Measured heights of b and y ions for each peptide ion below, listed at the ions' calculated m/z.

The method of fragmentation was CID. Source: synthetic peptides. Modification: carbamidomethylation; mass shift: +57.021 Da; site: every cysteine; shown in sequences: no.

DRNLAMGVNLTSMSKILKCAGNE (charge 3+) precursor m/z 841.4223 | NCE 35
262.103, 0.04 <y2>;
272.135, 0.02 <b2>;
285.653, 0.06 <b5++>;
339.647, 0.04 <y6++>;
351.174, 0.04 <b6++>;
379.684, 0.04 <b7++>;
386.178, 0.06 <b3>;
390.162, 0.06 <y4>;
396.189, 0.06 <y7++>;
429.219, 0.10 <b8++>;
452.731, 0.06 <y8++>;
486.240, 0.08 <b9++>;
499.262, 0.10 <b4>;
516.779, 0.08 <y9++>;
542.782, 0.17 <b10++>;
550.193, 0.29 <y5>;
560.295, 0.12 <y10++>;
570.299, 0.27 <b5>;
593.306, 0.15 <b11++>;
625.815, 0.25 <y11++>;
636.822, 0.12 <b12++>;
669.331, 0.23 <y12++>;
678.288, 0.81 <y6>;
701.340, 0.46 <b6>;
702.342, 0.40 <b13++>;
719.855, 0.29 <y13++>;
745.858, 0.38 <b14++>;
758.361, 0.65 <b7>;
776.397, 0.17 <y14++>;
791.372, 0.60 <y7>;
809.906, 0.48 <b15++>;
833.419, 0.65 <y15++>;
857.430, 0.67 <b8>;
866.448, 0.65 <b16++>;
904.456, 0.50 <y8>;
911.464, 0.15 <y17++>;
922.990, 1.00 <b17++>;
971.473, 0.52 <b9>;
976.984, 0.10 <y18++>;
987.037, 0.46 <b18++>;
1012.502, 0.29 <y19++>;
1032.551, 0.31 <y9>;
1067.052, 0.17 <b19++>;
1069.044, 0.12 <y20++>;
1084.557, 0.31 <b10>;
1102.571, 0.40 <b20++>;
1119.583, 0.31 <y10>;
1126.066, 0.12 <y21++>;
1131.082, 0.25 <b21++>;
1185.604, 0.23 <b11>;
1188.103, 0.17 <b22++>;
1204.116, 0.04 <y22++>;
1250.623, 0.10 <y11>;
1272.636, 0.17 <b12>;
1337.655, 0.21 <y12>;
1403.677, 0.27 <b13>;
1438.703, 0.15 <y13>;
1490.709, 0.12 <b14>

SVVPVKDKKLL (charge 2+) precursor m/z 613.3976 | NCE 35
187.108, 0.08 <b2>;
245.186, 0.04 <y2>;
286.176, 0.08 <b3>;
372.753, 0.02 <y6++>;
373.281, 0.07 <y3>;
383.229, 0.01 <b4>;
422.287, 0.02 <y7++>;
470.813, 1.00 <y8++>;
482.297, 0.05 <b5>;
491.308, 0.18 <b9++>;
501.376, 0.15 <y4>;
520.347, 0.46 <y9++>;
547.850, 0.33 <b10++>;
569.882, 0.03 <y10++>;
616.403, 0.01 <y5>;
725.419, 0.14 <b7>;
744.498, 0.07 <y6>;
843.566, 0.02 <y7>;
853.514, 0.08 <b8>;
940.619, 0.59 <y8>;
981.609, 0.08 <b9>;
1039.687, 0.04 <y9>

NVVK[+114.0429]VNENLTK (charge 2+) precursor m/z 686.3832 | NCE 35
214.119, 0.05 <b2>;
248.160, 0.04 <y2>;
313.187, 0.14 <b3>;
361.245, 0.02 <y3>;
475.287, 0.10 <y4>;
530.293, 0.12 <y8++>;
555.325, 0.15 <b4>;
579.828, 1.00 <y9++>;
604.330, 0.07 <y5>;
629.362, 0.26 <y10++>;
654.393, 0.10 <b5>;
718.373, 0.36 <y6>;
768.436, 0.02 <b6>;
817.441, 0.50 <y7>;
897.479, 0.04 <b7>;
1011.522, 0.02 <b8>;
1059.579, 0.38 <y8>;
1124.606, 0.06 <b9>;
1158.648, 0.20 <y9>;
1225.654, 0.05 <b10>

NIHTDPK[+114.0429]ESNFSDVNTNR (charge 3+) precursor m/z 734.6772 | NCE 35
228.134, 0.02 <b2>;
233.624, 0.01 <b4++>;
289.162, 0.03 <y2>;
302.164, 0.01 <y5++>;
365.193, 0.12 <b3>;
390.210, 0.07 <y3>;
460.733, 0.03 <b7++>;
466.241, 0.07 <b4>;
476.728, 0.05 <y8++>;
504.252, 0.36 <y4>;
525.254, 0.08 <b8++>;
533.749, 0.02 <y9++>;
568.770, 0.08 <b9++>;
577.265, 0.09 <y10++>;
581.268, 0.61 <b5>;
603.321, 0.40 <y5>;
625.792, 0.09 <b10++>;
641.787, 0.06 <y11++>;
678.321, 0.08 <b6>;
699.326, 0.35 <b11++>;
718.348, 0.34 <y6>;
742.842, 0.02 <b12++>;
762.856, 0.02 <y12++>;
800.355, 0.15 <b13++>;
805.380, 1.00 <y7>;
811.382, 0.66 <y13++>;
849.890, 0.14 <b14++>;
868.895, 0.19 <y14++>;
906.911, 0.06 <b15++>;
919.419, 0.16 <y15++>;
920.458, 0.29 <b7>;
952.448, 0.47 <y8>;
957.435, 0.03 <b16++>;
987.949, 0.34 <y16++>;
1014.456, 0.04 <b17++>;
1049.501, 0.09 <b8>;
1066.491, 0.13 <y9>;
1136.533, 0.05 <b9>;
1153.523, 0.19 <y10>;
1250.576, 0.01 <b10>;
1282.566, 0.06 <y11>;
1621.756, 0.02 <y13>

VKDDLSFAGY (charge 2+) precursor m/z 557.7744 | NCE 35
182.081, 0.42 <y1>;
228.171, 0.09 <b2>;
239.103, 0.62 <y2>;
310.140, 0.33 <y3>;
343.198, 0.04 <b3>;
403.208, 0.02 <b7++>;
438.727, 0.06 <b8++>;
457.208, 0.46 <y4>;
458.225, 0.34 <b4>;
467.237, 0.45 <b9++>;
508.240, 0.05 <y9++>;
544.240, 0.84 <y5>;
571.309, 0.77 <b5>;
657.324, 0.09 <y6>;
658.341, 0.53 <b6>;
772.351, 0.03 <y7>;
805.409, 0.48 <b7>;
876.446, 1.00 <b8>;
887.378, 0.14 <y8>;
933.468, 0.75 <b9>;
1015.473, 0.12 <y9>

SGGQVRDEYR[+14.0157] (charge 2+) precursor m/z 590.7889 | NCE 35
189.135, 0.07 <y1>;
202.082, 0.01 <b3>;
330.141, 0.04 <b4>;
352.198, 0.99 <y2>;
426.222, 0.01 <y6++>;
429.209, 0.02 <b5>;
481.241, 0.34 <y3>;
518.762, 0.03 <y8++>;
547.273, 0.01 <y9++>;
585.310, 0.03 <b6>;
596.267, 0.06 <y4>;
700.337, 0.45 <b7>;
829.380, 1.00 <b8>;
992.443, 0.18 <b9>

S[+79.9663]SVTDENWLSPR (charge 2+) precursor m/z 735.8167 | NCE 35
255.038, 0.02 <b2>;
272.172, 0.31 <y2>;
354.106, 0.18 <b3>;
359.204, 1.00 <y3>;
386.709, 0.02 <y6++>;
455.154, 0.09 <b4>;
472.288, 0.33 <y4>;
508.743, 0.03 <y8++>;
559.267, 0.05 <y9++>;
570.181, 0.16 <b5>;
608.801, 0.10 <y10++>;
652.318, 0.05 <y11++>;
658.367, 0.26 <y5>;
699.223, 0.27 <b6>;
772.410, 0.18 <y6>;
813.266, 0.05 <b7>;
901.453, 0.28 <y7>;
999.346, 0.10 <b8>;
1016.480, 0.19 <y8>;
1112.430, 0.19 <b9>;
1117.527, 0.40 <y9>;
1199.462, 0.09 <b10>;
1216.596, 0.01 <y10>

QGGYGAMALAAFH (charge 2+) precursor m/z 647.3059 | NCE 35
243.109, 0.04 <b3>;
303.145, 0.12 <y2>;
374.182, 0.32 <y3>;
380.694, 0.01 <y7++>;
406.172, 0.11 <b4>;
416.213, 0.01 <y8++>;
445.219, 0.49 <y4>;
463.194, 0.05 <b5>;
526.255, 0.06 <y10++>;
534.231, 0.11 <b6>;
554.766, 0.07 <y11++>;
558.303, 0.43 <y5>;
583.277, 0.14 <y12++>;
629.341, 1.00 <y6>;
665.271, 0.06 <b7>;
736.308, 0.06 <b8>;
760.381, 0.64 <y7>;
831.418, 0.25 <y8>;
849.392, 0.11 <b9>;
888.440, 0.58 <y9>;
920.429, 0.09 <b10>;
991.467, 0.06 <b11>;
1051.503, 0.10 <y10>;
1108.524, 0.09 <y11>;
1138.535, 0.12 <b12>;
1165.546, 0.03 <y12>